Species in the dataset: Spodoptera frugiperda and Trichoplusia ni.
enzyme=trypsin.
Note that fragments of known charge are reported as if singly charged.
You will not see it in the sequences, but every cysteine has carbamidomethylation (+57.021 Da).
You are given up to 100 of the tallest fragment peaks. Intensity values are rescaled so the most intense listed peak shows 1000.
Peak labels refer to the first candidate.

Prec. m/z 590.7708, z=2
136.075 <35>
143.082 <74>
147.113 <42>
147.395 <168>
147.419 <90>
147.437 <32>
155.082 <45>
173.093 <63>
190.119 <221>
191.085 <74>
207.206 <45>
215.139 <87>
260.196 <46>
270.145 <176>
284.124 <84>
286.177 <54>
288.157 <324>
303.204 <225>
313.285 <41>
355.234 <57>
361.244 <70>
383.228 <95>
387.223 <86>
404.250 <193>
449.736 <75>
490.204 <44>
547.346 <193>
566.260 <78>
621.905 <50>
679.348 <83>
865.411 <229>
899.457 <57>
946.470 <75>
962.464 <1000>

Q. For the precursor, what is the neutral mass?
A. The calculation (m/z − 1.00728) × 2 returns 1179.527 Da.

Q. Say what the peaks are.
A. 147.113 y1 +K | 566.260 y5 | 679.348 y6 +I | 865.411 y8 +GE | 962.464 y9 +P | 191.085 a2 | 284.124 internal PGE

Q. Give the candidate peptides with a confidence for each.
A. SMPGEIANM(+15.99)SK
How sure: very strong, 99%

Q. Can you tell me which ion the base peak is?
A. mz=962.464; ion=y9; description=the last 9 residues (PGEIANMSK), charge 1+

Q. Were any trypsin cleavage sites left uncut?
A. No site was missed.

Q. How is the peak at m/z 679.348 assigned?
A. Peak at m/z 679.348, assigned y6: the last 6 residues (IANMSK), charge 1+.